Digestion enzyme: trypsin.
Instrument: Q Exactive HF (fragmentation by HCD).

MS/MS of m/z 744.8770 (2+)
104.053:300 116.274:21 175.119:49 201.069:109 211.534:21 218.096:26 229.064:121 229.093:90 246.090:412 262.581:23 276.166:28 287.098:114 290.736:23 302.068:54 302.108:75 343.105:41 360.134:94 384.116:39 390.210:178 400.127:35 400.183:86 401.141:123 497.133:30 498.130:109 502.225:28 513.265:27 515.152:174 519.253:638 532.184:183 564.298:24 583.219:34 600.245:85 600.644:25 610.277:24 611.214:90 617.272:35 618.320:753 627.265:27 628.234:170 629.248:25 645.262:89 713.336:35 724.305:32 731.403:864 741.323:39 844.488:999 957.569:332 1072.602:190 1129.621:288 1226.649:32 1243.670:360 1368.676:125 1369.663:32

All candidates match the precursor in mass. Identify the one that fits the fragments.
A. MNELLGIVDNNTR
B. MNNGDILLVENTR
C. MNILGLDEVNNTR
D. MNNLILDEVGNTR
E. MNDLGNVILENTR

Option: B; peptide: MNNGDILLVENTR. The b and y ion matches total 5 for A, 15 for B, 5 for C, 7 for D and 8 for E.

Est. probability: 0.99
Fragment ions:
175.119: y1 +R
276.166: y2 +T
390.210: y3 +N
519.253: y4 +E
618.320: y5 +V
731.403: y6 +L
844.488: y7 +L
957.569: y8 +I
1072.602: y9 +D
1129.621: y10 +G
1243.670: y11 +N
246.090: b2 +MN
360.134: b3 +N
532.184: b5 +GD
645.262: b6 +I
502.225: y4-NH3
1226.649: y11-NH3
229.064: b2-NH3
343.105: b3-NH3
400.127: b4-NH3
515.152: b5-NH3
628.234: b6-NH3
741.323: b7-NH3
218.096: a2
617.272: a6
229.093: NN internal
287.098: NGD internal
400.183: NGDI internal
401.141: NNGD internal
104.053: imm(M)